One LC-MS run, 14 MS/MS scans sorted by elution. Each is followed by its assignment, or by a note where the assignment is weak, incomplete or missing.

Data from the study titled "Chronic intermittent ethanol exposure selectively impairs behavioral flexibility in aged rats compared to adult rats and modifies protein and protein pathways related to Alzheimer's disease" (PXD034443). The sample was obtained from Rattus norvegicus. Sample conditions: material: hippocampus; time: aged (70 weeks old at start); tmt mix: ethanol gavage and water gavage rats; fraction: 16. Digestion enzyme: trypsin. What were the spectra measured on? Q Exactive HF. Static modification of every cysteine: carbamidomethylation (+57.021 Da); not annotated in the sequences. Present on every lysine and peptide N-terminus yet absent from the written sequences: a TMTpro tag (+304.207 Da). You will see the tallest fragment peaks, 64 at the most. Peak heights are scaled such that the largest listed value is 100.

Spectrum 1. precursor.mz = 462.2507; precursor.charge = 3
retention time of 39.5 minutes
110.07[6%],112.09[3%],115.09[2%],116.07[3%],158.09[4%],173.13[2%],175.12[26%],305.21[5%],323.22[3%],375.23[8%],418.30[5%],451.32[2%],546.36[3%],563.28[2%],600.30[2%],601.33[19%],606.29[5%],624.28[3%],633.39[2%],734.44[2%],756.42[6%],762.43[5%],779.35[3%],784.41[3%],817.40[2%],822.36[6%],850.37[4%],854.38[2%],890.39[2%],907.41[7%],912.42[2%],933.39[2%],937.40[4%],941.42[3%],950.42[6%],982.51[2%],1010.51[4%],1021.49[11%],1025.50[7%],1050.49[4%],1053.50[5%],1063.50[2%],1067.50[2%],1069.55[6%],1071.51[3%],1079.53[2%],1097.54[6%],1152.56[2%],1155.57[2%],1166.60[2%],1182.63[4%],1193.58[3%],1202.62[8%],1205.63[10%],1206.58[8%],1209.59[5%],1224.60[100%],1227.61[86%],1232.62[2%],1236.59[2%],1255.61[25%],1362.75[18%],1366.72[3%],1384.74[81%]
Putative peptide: LQSEPESIR, carrying a sodium ion in place of a proton (+21.982 Da) at an undetermined site, probable
Protein match: Clathrin light chain A (Clta, P08081)
Protein positions: 103-111
Peak annotations:
mz,ion
1384.74,parent
175.12,y(1)
601.33,y(5)
375.23,y(3)
950.42,y(8)-NH3
1097.54,b(7)
756.42,a(4)
822.36,y(7)-NH3
1069.55,a(7)
418.30,b(1)
305.21,intact tag
1010.51,b(6)
158.09,y(1)-NH3
784.41,b(4)
546.36,b(2)
112.09,imm. R-NH3
1079.53,b(7)-H2O
982.51,a(6)
633.39,b(3)

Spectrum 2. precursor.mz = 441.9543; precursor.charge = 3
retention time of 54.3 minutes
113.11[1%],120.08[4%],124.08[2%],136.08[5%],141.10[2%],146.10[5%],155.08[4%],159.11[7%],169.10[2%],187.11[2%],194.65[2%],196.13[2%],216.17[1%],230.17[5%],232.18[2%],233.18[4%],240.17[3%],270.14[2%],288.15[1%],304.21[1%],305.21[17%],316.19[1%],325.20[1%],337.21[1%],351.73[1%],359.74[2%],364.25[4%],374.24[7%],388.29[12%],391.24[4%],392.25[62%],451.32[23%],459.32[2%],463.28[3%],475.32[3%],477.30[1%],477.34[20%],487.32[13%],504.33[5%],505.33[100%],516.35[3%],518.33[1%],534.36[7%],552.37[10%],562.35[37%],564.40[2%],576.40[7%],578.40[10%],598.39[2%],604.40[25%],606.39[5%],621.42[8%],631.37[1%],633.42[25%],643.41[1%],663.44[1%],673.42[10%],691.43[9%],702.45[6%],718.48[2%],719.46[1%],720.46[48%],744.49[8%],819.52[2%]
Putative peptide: SLVSVT[Dehydrated]K, probable
Modified residues: dehydration on T6
Precursor error: -0.6 ppm
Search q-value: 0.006
Peak annotations:
mz,ion
505.33,b(2)
392.25,b(1)
720.46,y(4)
604.40,b(3)
633.42,y(3)
451.32,y(1)
477.34,a(2)
305.21,intact tag
487.32,b(2)-H2O
673.42,b(4)-H2O
691.43,b(4)
534.36,y(2)
576.40,a(3)
159.11,VS-CO internal
702.45,y(4)-H2O
364.25,a(1)
516.35,y(2)-H2O
819.52,y(5)
169.10,VS-H2O internal
187.11,VS internal
270.14,SVT[Dehydrated] internal
663.44,a(4)
351.73,y(4)-H2O++

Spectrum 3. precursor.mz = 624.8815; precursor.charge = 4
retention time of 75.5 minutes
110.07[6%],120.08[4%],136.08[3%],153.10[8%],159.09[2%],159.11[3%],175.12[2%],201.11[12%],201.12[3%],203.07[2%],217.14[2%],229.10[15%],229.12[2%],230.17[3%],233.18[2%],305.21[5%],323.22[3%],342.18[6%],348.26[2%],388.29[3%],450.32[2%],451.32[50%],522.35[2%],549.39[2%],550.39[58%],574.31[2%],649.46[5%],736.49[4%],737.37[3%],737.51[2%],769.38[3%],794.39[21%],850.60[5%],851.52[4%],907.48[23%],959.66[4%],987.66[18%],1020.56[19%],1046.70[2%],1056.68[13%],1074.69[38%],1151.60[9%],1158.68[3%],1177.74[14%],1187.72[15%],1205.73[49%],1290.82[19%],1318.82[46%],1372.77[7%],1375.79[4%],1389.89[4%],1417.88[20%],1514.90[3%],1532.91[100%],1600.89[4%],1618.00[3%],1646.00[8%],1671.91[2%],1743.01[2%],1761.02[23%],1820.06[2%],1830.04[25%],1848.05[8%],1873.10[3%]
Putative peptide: KLHSMIVDLDSVVK, secure
Modified residues: only the fixed ones
Precursor error: +0.1 ppm
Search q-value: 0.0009
Protein match: MICOS complex subunit Mic60 (Immt, Q3KR86)
Protein positions: 282-295
Peak annotations:
mz,ion
1532.91,b(8)
550.39,y(2)
451.32,y(1)
1205.73,b(5)
1318.82,b(6)
1074.69,b(4)
1830.04,b(11)-H2O
1761.02,b(10)
1417.88,b(7)
1290.82,a(6)
987.66,b(3)
1187.72,b(5)-H2O
1177.74,a(5)
1056.68,b(4)-H2O
1848.05,b(11)
1646.00,b(9)
110.07,imm. H
850.60,b(2)
305.21,intact tag
649.46,y(3)
851.52,y(5)
959.66,a(3)
736.49,y(4)
1389.89,a(7)
201.12,DL-CO internal
1618.00,a(9)
1514.90,b(8)-H2O
737.51,b(1)
1046.70,a(4)
1743.01,b(10)-H2O
203.07,DS internal
229.12,DL internal
1820.06,a(11)

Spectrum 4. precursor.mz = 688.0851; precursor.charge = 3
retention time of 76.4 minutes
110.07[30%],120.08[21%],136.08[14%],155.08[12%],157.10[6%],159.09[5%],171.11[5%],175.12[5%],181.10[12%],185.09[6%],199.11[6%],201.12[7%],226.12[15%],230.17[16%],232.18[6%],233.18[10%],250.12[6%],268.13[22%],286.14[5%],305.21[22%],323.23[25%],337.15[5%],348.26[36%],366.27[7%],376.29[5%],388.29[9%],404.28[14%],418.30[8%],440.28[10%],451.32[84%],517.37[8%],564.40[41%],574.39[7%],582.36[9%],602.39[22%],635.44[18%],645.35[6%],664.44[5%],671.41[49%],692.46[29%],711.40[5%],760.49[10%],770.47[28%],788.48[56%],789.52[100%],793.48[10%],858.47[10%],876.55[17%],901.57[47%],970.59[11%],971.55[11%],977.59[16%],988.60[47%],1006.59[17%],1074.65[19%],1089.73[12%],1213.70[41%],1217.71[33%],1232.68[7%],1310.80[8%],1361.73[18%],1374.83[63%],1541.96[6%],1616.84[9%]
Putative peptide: PSISVISPTSPGALK, secure
Modified residues: only the fixed ones
Precursor error: +0.2 ppm
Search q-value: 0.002
Protein match: Regulating synaptic membrane exocytosis protein 1 (Rims1, Q9JIR4)
Protein positions: 736-750
Peak annotations:
mz,ion
789.52,y(5)
451.32,y(1)
788.48,b(5)
671.41,b(4)-H2O
988.60,b(7)
901.57,b(6)
564.40,y(2)
692.46,y(4)
770.47,b(5)-H2O
305.21,intact tag
268.13,SPT-H2O internal
602.39,b(3)
1074.65,y(8)
635.44,y(3)
876.55,y(6)
977.59,y(7)
226.12,PGA internal
155.08,PG internal
181.10,PT-H2O internal
970.59,b(7)-H2O
760.49,a(5)
201.12,SI internal
574.39,a(3)
185.09,SP internal
199.11,PT internal
157.10,SP-CO internal
286.14,SPT internal
171.11,PT-CO internal

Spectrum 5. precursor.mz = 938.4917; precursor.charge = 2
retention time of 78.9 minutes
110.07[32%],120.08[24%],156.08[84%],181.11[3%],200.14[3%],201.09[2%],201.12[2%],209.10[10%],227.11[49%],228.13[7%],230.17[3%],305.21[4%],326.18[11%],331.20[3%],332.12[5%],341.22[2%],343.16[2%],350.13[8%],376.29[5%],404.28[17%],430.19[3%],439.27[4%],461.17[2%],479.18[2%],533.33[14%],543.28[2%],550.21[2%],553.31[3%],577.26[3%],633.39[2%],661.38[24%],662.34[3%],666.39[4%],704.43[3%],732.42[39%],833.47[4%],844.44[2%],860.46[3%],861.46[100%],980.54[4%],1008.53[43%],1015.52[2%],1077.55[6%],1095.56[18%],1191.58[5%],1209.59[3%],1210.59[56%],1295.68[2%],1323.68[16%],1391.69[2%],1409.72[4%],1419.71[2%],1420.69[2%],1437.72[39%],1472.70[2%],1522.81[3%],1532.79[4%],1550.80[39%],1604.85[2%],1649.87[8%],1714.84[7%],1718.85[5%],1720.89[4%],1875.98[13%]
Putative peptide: VEQAEFSDLNLVAH, secure
Modified residues: only the fixed ones
Precursor error: -0.6 ppm
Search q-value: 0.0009
Protein match: Synapsin-1 (Syn1, P09951)
Protein positions: 143-156
Peak annotations:
mz,ion
861.46,b(5)
156.08,y(1)
1210.59,b(8)
227.11,y(2)
1008.53,b(6)
1437.72,b(10)
732.42,b(4)
1550.80,b(11)
110.07,imm. H
120.08,imm. F
661.38,b(3)
1095.56,b(7)
404.28,b(1)
1323.68,b(9)
533.33,b(2)
1875.98,parent
326.18,y(3)
209.10,y(2)-H2O
1649.87,b(12)
350.13,FSD internal
228.13,LN internal
1077.55,b(7)-H2O
332.12,FSD-H2O internal
376.29,a(1)
305.21,intact tag
1409.72,a(10)
833.47,a(5)
1720.89,b(13)
439.27,y(4)
1532.79,b(11)-H2O
666.39,y(6)
980.54,a(6)
430.19,SDLN internal
704.43,a(4)
553.31,y(5)
200.14,LN-CO internal
1522.81,a(11)
343.16,DLN internal
844.44,b(5)-NH3
479.18,EFSD internal
633.39,a(3)
1472.70,y(13)
1419.71,b(10)-H2O
341.22,LNL internal
1295.68,a(9)
1015.52,y(9)
1420.69,b(10)-NH3
201.09,AE internal

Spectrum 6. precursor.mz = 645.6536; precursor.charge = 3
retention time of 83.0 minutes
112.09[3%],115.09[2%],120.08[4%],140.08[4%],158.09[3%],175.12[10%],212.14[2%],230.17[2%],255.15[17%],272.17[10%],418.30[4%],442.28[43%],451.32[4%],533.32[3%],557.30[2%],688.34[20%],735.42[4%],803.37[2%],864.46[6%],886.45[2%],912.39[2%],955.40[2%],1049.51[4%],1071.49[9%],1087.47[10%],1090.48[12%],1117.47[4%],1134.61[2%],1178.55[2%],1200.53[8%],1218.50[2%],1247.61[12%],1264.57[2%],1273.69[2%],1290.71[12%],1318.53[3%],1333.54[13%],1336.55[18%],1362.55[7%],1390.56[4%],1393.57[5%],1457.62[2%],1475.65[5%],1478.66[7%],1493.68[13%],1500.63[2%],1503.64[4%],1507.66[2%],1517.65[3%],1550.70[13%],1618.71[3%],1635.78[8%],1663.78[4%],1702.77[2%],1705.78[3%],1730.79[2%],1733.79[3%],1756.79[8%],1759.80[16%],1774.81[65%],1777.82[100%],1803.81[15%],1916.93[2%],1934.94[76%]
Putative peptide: LTSEEVFDMDGIPR with a sodium ion in place of a proton (+21.982 Da); the site is not settled, probable
Protein match: Serine/threonine-protein phosphatase 2B catalytic subunit beta isoform (Ppp3cb, P20651)
Protein positions: 38-51
Peak annotations:
mz,ion
1934.94,parent
442.28,y(4)
688.34,y(6)
255.15,y(2)-NH3
1550.70,b(11)
1493.68,b(10)
1247.61,b(8)
272.17,y(2)
175.12,y(1)
1071.49,y(9)
1200.53,y(10)
1635.78,a(12)
864.46,b(5)
735.42,b(4)
120.08,imm. F
1663.78,b(12)
418.30,b(1)
1517.65,y(13)
158.09,y(1)-NH3
112.09,imm. R-NH3
1500.63,y(13)-NH3
955.40,y(8)-NH3
557.30,y(5)

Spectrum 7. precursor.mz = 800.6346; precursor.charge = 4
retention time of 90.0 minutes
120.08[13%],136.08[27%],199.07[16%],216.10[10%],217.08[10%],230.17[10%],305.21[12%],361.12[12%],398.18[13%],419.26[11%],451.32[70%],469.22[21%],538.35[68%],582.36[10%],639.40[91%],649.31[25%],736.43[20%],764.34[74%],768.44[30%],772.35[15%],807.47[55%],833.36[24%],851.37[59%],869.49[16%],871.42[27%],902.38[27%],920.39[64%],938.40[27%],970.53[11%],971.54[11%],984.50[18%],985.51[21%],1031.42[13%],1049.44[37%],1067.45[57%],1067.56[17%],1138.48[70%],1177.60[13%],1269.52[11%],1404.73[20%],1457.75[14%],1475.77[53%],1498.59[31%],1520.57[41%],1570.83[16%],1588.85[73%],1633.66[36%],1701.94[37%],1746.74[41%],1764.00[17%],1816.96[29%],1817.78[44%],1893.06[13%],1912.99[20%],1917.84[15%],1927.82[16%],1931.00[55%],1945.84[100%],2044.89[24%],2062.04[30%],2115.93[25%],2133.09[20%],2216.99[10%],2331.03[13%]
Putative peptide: NDDDSSEAMNDILAQVATNTETSK plus a sodium ion in place of a proton (+21.982 Da), site not determined, probable
Protein match: AP-1 complex subunit gamma (Ap1g1, A0A8I5Y697)
Protein positions: 287-310
Peak annotations:
mz,ion
1945.84,b(15)
639.40,y(3)
764.34,b(4)
451.32,y(1)
1138.48,b(8)
538.35,y(2)
920.39,b(6)-H2O
851.37,b(5)
1067.45,b(7)
1931.00,y(15)
1817.78,b(14)
1520.57,b(11)
1746.74,b(13)
1049.44,b(7)-H2O
1633.66,b(12)
768.44,y(4)
2062.04,y(16)
1816.96,y(14)
938.40,b(6)
649.31,b(3)
2115.93,b(17)
833.36,b(5)-H2O
1912.99,y(15)-H2O
2133.09,y(17)
1067.56,y(7)-NH3
1927.82,b(15)-H2O
869.49,y(5)
199.07,SE-H2O internal
1917.84,a(15)
2331.03,b(19)
305.21,intact tag
1269.52,b(9)
419.26,b(1)
217.08,SE internal
2216.99,b(18)
216.10,TN internal

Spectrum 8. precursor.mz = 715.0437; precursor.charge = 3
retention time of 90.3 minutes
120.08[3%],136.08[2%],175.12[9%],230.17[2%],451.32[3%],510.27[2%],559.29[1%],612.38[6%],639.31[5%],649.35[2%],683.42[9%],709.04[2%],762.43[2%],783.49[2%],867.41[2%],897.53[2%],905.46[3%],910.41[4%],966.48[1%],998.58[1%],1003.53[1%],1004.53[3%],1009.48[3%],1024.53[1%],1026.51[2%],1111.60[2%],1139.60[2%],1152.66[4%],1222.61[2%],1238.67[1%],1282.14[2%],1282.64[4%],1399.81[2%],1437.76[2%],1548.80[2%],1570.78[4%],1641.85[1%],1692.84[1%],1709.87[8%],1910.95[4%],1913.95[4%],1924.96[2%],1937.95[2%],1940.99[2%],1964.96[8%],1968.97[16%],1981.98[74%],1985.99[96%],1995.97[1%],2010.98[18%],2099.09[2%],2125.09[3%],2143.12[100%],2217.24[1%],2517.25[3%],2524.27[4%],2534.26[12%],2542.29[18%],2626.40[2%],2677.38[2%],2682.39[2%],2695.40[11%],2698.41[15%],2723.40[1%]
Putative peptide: no peptide assigned

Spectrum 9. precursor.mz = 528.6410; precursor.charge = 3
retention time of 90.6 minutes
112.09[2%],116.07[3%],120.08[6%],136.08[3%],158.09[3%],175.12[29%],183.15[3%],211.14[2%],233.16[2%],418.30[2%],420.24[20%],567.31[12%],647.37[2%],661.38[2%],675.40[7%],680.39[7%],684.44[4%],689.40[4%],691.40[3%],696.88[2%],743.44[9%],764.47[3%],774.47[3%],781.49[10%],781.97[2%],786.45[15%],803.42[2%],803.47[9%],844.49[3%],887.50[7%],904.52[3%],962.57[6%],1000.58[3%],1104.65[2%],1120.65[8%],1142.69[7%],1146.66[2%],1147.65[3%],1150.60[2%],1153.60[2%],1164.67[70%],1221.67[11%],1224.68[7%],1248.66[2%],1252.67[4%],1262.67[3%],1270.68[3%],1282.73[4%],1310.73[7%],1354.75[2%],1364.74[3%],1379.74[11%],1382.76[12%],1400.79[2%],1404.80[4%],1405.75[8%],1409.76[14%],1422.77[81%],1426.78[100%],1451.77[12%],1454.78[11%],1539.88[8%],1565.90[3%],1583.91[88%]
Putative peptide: not identified

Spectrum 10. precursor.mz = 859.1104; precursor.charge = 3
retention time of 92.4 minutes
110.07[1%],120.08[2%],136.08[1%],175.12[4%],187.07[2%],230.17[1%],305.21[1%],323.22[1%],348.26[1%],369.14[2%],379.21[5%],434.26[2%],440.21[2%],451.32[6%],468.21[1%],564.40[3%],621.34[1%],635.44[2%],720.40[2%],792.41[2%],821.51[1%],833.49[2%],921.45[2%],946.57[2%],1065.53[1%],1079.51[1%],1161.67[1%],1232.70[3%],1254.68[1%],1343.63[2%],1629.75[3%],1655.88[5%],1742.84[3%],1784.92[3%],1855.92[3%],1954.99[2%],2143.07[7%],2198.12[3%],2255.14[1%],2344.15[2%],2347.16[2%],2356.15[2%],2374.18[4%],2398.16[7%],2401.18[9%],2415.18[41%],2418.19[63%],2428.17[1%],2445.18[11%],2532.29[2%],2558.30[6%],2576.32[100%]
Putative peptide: ETQEETGIEASQLIVLEGFR plus a sodium ion in place of a proton (+21.982 Da), site not determined, uncertain
Peak annotations:
mz,ion
379.21,y(3)
175.12,y(1)
1742.84,b(13)
1855.92,b(14)
1629.75,b(12)
1232.70,y(11)
120.08,imm. F
1954.99,b(15)
720.40,y(6)
1343.63,b(9)
833.49,y(7)
921.45,b(5)
946.57,y(8)
434.26,b(1)
792.41,b(4)
305.21,intact tag
621.34,y(5)
1079.51,b(7)
1161.67,y(10)

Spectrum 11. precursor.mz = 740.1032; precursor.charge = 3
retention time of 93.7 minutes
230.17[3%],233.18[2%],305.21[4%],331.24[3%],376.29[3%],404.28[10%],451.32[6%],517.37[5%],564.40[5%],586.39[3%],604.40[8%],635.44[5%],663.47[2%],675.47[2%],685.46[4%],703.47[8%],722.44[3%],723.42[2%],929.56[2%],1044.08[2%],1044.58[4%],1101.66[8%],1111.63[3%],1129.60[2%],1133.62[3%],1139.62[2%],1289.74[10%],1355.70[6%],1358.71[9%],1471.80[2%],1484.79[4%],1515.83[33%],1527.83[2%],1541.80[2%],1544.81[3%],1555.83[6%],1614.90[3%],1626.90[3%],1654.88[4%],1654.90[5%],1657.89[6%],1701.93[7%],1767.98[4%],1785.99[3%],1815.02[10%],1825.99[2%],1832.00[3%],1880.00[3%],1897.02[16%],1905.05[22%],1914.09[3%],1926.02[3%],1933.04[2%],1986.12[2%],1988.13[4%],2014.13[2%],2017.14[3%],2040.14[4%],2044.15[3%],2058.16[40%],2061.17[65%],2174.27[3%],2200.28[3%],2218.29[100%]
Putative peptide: no confident match

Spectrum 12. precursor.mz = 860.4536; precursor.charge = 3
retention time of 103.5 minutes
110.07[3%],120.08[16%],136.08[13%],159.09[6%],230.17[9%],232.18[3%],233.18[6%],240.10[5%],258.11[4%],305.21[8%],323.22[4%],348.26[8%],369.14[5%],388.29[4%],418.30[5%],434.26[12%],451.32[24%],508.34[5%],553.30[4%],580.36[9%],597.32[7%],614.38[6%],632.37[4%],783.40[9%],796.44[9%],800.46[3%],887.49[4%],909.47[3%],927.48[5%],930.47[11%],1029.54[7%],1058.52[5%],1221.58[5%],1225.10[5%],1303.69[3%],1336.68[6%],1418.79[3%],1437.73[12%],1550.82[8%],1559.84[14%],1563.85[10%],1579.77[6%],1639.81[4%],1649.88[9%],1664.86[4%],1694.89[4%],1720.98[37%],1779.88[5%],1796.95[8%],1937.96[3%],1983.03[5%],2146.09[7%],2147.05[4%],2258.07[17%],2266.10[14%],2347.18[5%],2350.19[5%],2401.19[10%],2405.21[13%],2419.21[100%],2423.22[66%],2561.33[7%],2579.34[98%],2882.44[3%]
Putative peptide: EYWFVLTAENLSWYK and a sodium ion in place of a proton (+21.982 Da), position not fixed by the fragments, probable
Protein match: Dynamin-1 (Dnm1, P21575)
Protein positions: 540-554
Peak annotations:
mz,ion
2579.34,parent
451.32,y(1)
120.08,imm. F
136.08,imm. Y
1437.73,y(9)
434.26,b(1)
930.47,b(4)
783.40,b(3)
1649.88,y(11)
1796.95,y(12)
1550.82,y(10)
305.21,intact tag
597.32,b(2)
2146.09,y(14)
1029.54,b(5)
1336.68,y(8)
159.09,imm. W
1579.77,b(10)
614.38,y(2)
1779.88,b(12)
1983.03,y(13)
887.49,y(4)
800.46,y(3)

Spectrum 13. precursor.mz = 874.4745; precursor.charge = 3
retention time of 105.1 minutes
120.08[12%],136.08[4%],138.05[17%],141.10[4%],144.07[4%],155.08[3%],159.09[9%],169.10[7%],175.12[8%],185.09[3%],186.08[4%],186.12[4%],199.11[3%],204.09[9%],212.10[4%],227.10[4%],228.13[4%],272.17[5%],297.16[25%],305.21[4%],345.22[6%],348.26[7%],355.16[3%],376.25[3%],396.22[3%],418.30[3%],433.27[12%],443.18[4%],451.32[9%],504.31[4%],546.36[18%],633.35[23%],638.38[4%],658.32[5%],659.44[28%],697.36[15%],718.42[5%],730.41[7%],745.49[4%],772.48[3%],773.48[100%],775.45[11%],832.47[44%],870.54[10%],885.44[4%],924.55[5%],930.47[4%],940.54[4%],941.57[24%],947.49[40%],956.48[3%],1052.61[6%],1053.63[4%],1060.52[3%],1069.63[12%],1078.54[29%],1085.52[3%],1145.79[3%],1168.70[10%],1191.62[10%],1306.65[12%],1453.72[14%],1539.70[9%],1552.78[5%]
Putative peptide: QLLNPAQVFDLMN[Deamidated]GGPYLGLR, secure
Modified residues: deamidation on N13
Precursor error: +0.3 ppm
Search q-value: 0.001
Protein match: Diacylglycerol kinase (Dgkh, D3ZSZ6)
Protein positions: 546-566
Peak annotations:
mz,ion
773.48,b(4)
832.47,y(8)
947.49,y(9)
1078.54,y(10)
659.44,b(3)
297.16,PAQ internal
941.57,b(6)
546.36,b(2)
1453.72,y(13)
1069.63,b(7)
433.27,b(1)
120.08,imm. F
1306.65,y(12)
775.45,y(7)
870.54,b(5)
1191.62,y(11)
1168.70,b(8)
175.12,y(1)
169.10,PA internal
1052.61,b(7)-NH3
345.22,y(3)
658.32,PAQVFD internal
1552.78,y(14)
718.42,y(6)
924.55,b(6)-NH3
745.49,a(4)
141.10,PA-CO internal
136.08,imm. Y
212.10,NP internal
930.47,y(9)-NH3
228.13,LN internal
305.21,intact tag
155.08,GP internal
396.22,LNPA internal

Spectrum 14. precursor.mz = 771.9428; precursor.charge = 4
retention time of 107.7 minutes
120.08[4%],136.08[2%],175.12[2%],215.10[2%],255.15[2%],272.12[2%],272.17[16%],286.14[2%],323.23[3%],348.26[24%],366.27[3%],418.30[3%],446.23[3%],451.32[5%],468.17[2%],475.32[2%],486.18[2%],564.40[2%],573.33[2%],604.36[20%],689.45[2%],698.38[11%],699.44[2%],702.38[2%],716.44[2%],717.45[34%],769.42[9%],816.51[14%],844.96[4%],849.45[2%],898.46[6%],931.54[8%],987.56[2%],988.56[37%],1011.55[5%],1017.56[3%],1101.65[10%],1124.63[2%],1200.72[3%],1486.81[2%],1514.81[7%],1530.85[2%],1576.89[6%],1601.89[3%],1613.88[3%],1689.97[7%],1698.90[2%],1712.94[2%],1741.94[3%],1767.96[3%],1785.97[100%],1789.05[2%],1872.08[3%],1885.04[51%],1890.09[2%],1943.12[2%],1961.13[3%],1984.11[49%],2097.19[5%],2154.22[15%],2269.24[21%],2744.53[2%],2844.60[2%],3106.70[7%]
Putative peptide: none found